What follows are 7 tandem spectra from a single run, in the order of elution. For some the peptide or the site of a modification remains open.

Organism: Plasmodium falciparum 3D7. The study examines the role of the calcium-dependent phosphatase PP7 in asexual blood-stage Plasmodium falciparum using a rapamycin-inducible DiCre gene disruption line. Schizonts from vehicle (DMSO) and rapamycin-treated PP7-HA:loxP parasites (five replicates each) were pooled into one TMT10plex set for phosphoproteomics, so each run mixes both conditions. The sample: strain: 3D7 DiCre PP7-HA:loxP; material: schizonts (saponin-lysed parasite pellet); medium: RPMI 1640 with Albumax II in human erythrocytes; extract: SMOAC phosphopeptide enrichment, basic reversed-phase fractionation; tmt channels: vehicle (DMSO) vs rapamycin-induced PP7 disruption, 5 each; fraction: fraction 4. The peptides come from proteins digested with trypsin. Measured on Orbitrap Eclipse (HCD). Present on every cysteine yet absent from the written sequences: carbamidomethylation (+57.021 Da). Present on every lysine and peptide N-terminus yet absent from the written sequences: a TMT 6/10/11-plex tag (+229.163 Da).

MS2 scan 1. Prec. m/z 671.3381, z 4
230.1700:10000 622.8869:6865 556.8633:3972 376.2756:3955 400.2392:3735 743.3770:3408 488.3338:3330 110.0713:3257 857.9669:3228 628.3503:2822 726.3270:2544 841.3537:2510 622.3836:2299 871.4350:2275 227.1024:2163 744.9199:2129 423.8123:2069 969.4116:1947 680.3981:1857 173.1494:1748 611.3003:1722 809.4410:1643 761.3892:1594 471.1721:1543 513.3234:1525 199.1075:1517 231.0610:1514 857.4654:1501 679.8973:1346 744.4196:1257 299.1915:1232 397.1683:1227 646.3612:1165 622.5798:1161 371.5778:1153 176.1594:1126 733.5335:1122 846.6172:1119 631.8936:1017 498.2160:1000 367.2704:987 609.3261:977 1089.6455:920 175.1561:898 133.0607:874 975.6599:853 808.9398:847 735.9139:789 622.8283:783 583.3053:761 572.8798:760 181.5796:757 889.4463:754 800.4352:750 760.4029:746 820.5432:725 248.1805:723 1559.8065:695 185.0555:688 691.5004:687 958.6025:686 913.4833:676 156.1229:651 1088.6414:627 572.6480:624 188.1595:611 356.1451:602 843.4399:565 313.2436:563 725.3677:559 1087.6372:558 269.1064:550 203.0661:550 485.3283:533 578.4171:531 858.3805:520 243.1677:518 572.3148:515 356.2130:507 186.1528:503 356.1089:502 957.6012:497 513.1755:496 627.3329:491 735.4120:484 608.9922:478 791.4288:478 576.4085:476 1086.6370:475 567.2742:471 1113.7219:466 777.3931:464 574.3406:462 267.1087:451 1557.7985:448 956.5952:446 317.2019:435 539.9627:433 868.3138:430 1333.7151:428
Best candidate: S[Phospho]TLDDQPEEDMHEIKK, probability 70%; or ST[Phospho]LDDQPEEDMHEIKK, probability 30%
Same sequence; the site is what is uncertain.
Annotation (top candidate): 230.1700 is intact tag | 556.8633 is y5++ | 376.2756 is y1+ | 400.2392 is b2-H3PO4+ | 743.3770 is b5-H3PO4+ | 488.3338 is y4++ | 110.0713 is imm H | 628.3503 is b4-H3PO4+ | 726.3270 is b4+ | 841.3537 is b5+ | 622.3836 is y6++ | 871.4350 is b6-H3PO4+ | 227.1024 is PE internal | 744.9199 is y8++ isotope | 423.8123 is y3++ | 969.4116 is b6+ | 680.3981 is y7++ isotope | 611.3003 is b3+ | 809.4410 is y9++ isotope | 471.1721 is PEED internal | 513.3234 is b3-H3PO4+ | 199.1075 is PE-CO internal | 231.0610 is DD internal | 857.4654 is y10++ | 679.8973 is y7++ | 744.4196 is y8++ | 397.1683 is b1+ | 371.5778 is y5+++ | 733.5335 is y2+ | 846.6172 is y3+ | 498.2160 is b2+ | 367.2704 is y2++ | 975.6599 is y4+ | 808.9398 is y9++ | 735.9139 is y8-H2O++ isotope | 583.3053 is a3+ | 356.1451 is PEE internal | 269.1064 is MH internal | 203.0661 is DD-CO internal | 513.1755 is EDMH internal | 735.4120 is y8-H2O++ | 267.1087 is HE internal

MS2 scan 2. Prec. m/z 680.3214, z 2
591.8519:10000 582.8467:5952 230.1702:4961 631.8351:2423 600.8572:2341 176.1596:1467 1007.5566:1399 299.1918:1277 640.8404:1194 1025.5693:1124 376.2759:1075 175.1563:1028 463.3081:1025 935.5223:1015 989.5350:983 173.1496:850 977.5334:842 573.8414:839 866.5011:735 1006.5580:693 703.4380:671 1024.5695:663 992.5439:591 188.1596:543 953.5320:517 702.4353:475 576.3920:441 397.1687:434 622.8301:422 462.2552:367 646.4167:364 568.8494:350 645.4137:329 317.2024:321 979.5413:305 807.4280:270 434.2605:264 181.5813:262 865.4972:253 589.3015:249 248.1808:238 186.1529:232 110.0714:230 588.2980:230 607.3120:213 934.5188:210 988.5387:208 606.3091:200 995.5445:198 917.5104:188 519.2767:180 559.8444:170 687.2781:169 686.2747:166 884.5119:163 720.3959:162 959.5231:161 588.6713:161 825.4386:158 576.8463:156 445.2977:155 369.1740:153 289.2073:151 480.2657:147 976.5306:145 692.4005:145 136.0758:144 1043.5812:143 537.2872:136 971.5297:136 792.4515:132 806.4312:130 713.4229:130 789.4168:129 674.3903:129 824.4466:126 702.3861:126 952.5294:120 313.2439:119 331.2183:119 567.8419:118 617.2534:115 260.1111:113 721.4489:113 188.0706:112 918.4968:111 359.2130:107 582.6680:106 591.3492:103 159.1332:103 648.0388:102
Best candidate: S[Phospho]YGS[Phospho]LSK, probability 90%
Theoretical neutral mass: 1358.6290 Da
Backbone bonds with an ion: 5 of 6
Annotation: 230.1702 is intact tag | 376.2759 is y1+ | 463.3081 is y2+ | 702.4353 is y5-H3PO4+ | 576.3920 is y3+ | 397.1687 is b1+ | 462.2552 is b2-H3PO4+ | 645.4137 is y4-H3PO4+ | 865.4972 is y6-H3PO4+ | 519.2767 is b3-H3PO4+ | 686.2747 is b4-H3PO4+ | 445.2977 is y2-H2O+ | 369.1740 is a1+ | 136.0758 is imm Y | 617.2534 is b3+

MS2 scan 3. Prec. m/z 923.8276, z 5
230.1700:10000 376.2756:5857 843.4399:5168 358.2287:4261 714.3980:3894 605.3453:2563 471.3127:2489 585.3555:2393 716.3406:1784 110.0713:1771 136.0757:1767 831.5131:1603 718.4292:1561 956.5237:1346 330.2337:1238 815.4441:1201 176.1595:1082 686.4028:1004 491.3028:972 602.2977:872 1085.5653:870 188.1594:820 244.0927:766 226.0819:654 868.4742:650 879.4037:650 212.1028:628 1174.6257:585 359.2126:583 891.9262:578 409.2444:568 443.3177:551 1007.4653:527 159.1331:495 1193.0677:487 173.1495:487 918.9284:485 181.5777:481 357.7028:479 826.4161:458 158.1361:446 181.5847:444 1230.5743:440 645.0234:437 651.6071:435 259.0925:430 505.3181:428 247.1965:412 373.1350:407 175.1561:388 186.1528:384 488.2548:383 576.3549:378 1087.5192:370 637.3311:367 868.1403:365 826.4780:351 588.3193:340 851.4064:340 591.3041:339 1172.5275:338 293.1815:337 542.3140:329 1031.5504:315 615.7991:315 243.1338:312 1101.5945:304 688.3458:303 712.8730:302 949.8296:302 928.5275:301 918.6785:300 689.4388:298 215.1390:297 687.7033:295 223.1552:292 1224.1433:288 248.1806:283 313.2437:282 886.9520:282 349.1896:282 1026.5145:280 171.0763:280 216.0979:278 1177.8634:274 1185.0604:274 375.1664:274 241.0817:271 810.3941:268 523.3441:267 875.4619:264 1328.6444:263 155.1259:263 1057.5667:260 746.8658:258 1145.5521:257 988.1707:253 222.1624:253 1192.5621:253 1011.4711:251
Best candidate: EENNYQNS[Phospho]LTNEHVHIPNYNLYQEENTRNENEK, probability 60%; or EENNYQNSLT[Phospho]NEHVHIPNYNLYQEENTRNENEK, probability 20%; or EENNYQNSLTNEHVHIPNY[Phospho]NLYQEENTRNENEK, probability 5%
Same sequence; the site is what is uncertain.
Annotation (top candidate): 230.1700 is intact tag | 376.2756 is y1+ | 716.3406 is b4+ | 110.0713 is imm H | 136.0757 is imm Y | 602.2977 is b3+ | 879.4037 is b5+ | 359.2126 is b1+ | 891.9262 is y12++ | 1007.4653 is b6+ | 1193.0677 is y17++ isotope | 505.3181 is y2+ | 488.2548 is b2+ | 851.4064 is a5+ | 688.3458 is a4+ | 810.3941 is y11++ | 1192.5621 is y17++

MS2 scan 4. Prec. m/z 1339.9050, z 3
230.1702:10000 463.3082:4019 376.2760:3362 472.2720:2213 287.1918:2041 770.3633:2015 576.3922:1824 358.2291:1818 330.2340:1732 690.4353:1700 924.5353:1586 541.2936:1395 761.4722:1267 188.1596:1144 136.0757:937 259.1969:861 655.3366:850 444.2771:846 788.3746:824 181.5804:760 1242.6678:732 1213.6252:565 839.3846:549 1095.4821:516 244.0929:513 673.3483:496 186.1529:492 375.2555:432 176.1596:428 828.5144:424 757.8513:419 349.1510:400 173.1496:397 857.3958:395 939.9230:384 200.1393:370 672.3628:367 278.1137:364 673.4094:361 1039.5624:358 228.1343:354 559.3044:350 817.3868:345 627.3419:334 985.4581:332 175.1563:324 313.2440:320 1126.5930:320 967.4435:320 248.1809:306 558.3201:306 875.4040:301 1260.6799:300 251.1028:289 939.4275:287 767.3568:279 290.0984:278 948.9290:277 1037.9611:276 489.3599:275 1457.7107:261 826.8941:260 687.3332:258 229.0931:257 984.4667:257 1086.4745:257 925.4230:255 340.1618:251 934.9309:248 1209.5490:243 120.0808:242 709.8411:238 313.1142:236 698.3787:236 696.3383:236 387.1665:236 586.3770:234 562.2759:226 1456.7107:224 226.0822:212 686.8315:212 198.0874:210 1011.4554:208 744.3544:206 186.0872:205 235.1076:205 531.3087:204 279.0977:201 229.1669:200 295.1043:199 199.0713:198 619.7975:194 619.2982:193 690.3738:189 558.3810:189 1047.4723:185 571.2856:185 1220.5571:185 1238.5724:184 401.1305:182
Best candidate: GANSNDS[Phospho]QRNYNFS[Phospho]EM[Oxidation]NNINESSDYANLSK, probability 60%; or GANSNDSQRNY[Phospho]NFS[Phospho]EM[Oxidation]NNINESSDYANLSK, probability 30%; or GANSNDS[Phospho]QRNY[Phospho]NFSEM[Oxidation]NNINESSDYANLSK, probability 10%
Same sequence; the site is what is uncertain.
Annotation (top candidate): 230.1702 is intact tag | 463.3082 is y2+ | 376.2760 is y1+ | 472.2720 is b3+ | 287.1918 is b1+ | 770.3633 is b6-H2O+ | 576.3922 is y3+ | 358.2291 is b2+ | 330.2340 is a2+ | 690.4353 is y4+ | 924.5353 is y6+ | 541.2936 is b4-H2O+ | 761.4722 is y5+ | 136.0757 is imm Y | 259.1969 is a1+ | 655.3366 is b5-H2O+ | 444.2771 is a3+ | 788.3746 is b6+ | 1213.6252 is y9+ | 244.0929 is NE internal | 673.3483 is b5+ | 349.1510 is YAN internal | 857.3958 is b7-H3PO4+ | 200.1393 is NI-CO internal | 278.1137 is NY internal | 673.4094 is y4-NH3+ | 1039.5624 is y7+ | 228.1343 is NI internal | 559.3044 is b4+ | 985.4581 is b8-H3PO4+ | 1126.5930 is y8+ | 251.1028 is DY-CO internal | 290.0984 is SSD internal | 1457.7107 is y11+ isotope | 229.0931 is NN internal | 120.0808 is imm F | 709.8411 is b11-H3PO4++ | 562.2759 is QRNY internal | 1456.7107 is y11+ | 226.0822 is NE-H2O internal | 186.0872 is AN internal | 235.1076 is YA internal | 531.3087 is a4+ | 279.0977 is DY internal | 558.3810 is y3-H2O+ | 571.2856 is b9-H3PO4++

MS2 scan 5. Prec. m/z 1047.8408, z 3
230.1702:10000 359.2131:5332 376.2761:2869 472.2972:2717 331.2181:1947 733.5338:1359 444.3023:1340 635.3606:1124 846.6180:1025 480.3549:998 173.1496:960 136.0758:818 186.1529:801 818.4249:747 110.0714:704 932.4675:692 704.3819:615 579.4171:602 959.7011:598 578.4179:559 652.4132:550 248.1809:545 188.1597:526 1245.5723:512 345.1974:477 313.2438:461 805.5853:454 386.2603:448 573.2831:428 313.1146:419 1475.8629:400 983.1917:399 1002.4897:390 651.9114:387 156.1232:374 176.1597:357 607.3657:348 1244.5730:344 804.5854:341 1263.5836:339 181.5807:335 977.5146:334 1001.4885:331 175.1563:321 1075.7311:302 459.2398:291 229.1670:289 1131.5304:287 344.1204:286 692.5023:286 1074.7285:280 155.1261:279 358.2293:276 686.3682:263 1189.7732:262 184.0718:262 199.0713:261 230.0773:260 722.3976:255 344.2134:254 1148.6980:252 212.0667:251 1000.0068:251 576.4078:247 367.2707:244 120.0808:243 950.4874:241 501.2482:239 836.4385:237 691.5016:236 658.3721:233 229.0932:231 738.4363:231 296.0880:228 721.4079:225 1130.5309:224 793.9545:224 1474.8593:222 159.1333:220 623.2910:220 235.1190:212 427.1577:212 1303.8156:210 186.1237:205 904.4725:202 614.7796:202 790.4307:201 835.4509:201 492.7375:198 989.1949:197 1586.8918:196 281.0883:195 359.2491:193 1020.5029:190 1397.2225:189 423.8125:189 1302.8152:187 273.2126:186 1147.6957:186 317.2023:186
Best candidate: EIYS[Phospho]NNS[Phospho]ENVQGDNNDIIKK, probability 99%
Theoretical neutral mass: 3140.5037 Da
Backbone bonds with an ion: 10 of 19
Annotation: 230.1702 is intact tag | 359.2131 is b1+ | 376.2761 is y1+ | 472.2972 is b2+ | 331.2181 is a1+ | 733.5338 is y2+ | 444.3023 is a2+ | 635.3606 is b3+ | 846.6180 is y3+ | 480.3549 is y4++ | 136.0758 is imm Y | 818.4249 is b5-H3PO4+ | 932.4675 is b6-H3PO4+ | 704.3819 is b4-H3PO4+ | 959.7011 is y4+ | 652.4132 is y7++ isotope | 1245.5723 is y17-NH3++ | 651.9114 is y7++ | 607.3657 is a3+ | 1075.7311 is y5+ isotope | 344.1204 is DNN internal | 1074.7285 is y5+ | 230.0773 is DN internal | 367.2707 is y2++ | 229.0932 is NN internal | 1474.8593 is y9+ | 1303.8156 is y7+ isotope | 359.2491 is y1-NH3+ | 423.8125 is y3++ | 1302.8152 is y7+

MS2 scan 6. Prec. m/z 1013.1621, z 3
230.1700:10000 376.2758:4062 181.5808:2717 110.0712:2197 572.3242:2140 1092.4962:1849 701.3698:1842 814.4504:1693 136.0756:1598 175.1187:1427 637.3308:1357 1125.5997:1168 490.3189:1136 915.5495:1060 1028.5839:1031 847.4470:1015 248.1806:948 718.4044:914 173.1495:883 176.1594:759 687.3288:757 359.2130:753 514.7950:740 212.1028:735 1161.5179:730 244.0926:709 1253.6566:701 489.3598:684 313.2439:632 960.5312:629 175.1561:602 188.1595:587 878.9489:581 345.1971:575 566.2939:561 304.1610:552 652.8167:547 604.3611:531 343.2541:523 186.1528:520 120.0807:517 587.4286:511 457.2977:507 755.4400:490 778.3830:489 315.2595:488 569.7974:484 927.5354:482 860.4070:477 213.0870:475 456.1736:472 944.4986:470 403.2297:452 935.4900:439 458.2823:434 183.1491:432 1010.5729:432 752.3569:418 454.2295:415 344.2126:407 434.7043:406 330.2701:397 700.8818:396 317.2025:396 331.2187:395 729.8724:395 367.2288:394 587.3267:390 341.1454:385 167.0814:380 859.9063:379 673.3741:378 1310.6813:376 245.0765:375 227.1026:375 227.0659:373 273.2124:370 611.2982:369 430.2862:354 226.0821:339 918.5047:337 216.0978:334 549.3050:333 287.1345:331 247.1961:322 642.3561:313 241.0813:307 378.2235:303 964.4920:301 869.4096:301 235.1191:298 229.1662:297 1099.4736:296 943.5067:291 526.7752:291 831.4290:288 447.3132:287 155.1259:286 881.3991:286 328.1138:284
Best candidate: INDELLTDQGPNEDT[Phospho]LLENNNK, probability 80%; or INDELLT[Phospho]DQGPNEDTLLENNNK, probability 15%
Same sequence; the site is what is uncertain.
Annotation (top candidate): 230.1700 is intact tag | 376.2758 is y1+ | 572.3242 is b3+ | 701.3698 is b4+ | 814.4504 is b5+ | 1125.5997 is b8-H2O+ | 490.3189 is y2+ | 1028.5839 is b7+ | 847.4470 is y5+ | 718.4044 is y4+ | 1253.6566 is b9-H2O+ | 960.5312 is y6+ | 604.3611 is y3+ | 343.2541 is b1+ | 457.2977 is b2+ | 315.2595 is a1+ | 927.5354 is b6+ | 456.1736 is PNED internal | 1010.5729 is b7-H2O+ | 341.1454 is PNE internal | 673.3741 is a4+ | 1310.6813 is b10-H2O+ | 943.5067 is y6-NH3+

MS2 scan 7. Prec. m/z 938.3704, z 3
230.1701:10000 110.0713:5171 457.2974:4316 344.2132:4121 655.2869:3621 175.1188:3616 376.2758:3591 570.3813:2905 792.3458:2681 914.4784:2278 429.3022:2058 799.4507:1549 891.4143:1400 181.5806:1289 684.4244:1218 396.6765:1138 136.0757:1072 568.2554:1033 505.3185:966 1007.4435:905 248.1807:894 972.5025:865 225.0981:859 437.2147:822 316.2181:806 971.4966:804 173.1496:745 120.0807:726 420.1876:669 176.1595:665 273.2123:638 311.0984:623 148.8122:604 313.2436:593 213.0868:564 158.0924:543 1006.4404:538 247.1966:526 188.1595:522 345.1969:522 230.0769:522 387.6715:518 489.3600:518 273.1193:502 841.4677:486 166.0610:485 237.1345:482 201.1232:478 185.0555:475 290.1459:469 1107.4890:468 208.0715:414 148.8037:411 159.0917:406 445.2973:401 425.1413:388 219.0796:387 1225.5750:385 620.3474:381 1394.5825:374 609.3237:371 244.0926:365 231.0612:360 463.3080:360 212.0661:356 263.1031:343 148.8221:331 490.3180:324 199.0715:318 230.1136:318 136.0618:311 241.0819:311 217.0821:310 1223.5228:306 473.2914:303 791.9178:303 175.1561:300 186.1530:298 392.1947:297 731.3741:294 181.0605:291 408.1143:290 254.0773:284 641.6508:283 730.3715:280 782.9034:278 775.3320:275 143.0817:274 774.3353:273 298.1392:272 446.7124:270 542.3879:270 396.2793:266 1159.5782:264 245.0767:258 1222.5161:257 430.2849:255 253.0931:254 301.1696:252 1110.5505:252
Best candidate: NILNDDGS[Phospho]S[Phospho]DGNDTDVHSMFDR, probability 99%
Theoretical neutral mass: 2812.0888 Da
Backbone bonds with an ion: 17 of 21
Annotation: 230.1701 is intact tag | 110.0713 is imm H | 457.2974 is b2+ | 344.2132 is b1+ | 655.2869 is y5+ | 175.1188 is y1+ | 570.3813 is b3+ | 792.3458 is y6+ | 914.4784 is b6+ | 429.3022 is a2+ | 799.4507 is b5+ | 891.4143 is y7+ | 684.4244 is b4+ | 396.6765 is y6++ | 568.2554 is y4+ | 972.5025 is b7+ isotope | 225.0981 is HS internal | 437.2147 is y3+ | 316.2181 is a1+ | 971.4966 is b7+ | 120.0807 is imm F | 420.1876 is y3-NH3+ | 158.0924 is y1-NH3+ | 1006.4404 is y8+ | 230.0769 is ND internal | 387.6715 is y6-H2O++ | 273.1193 is y2-NH3+ | 237.1345 is VH internal | 290.1459 is y2+ | 1107.4890 is y9+ | 219.0796 is SM internal | 231.0612 is DD internal | 263.1031 is FD internal | 199.0715 is DT-H2O internal | 217.0821 is DT internal | 1223.5228 is y10+ isotope | 775.3320 is y6-H2O+ isotope | 774.3353 is y6-H2O+ | 542.3879 is a3+ | 1222.5161 is y10+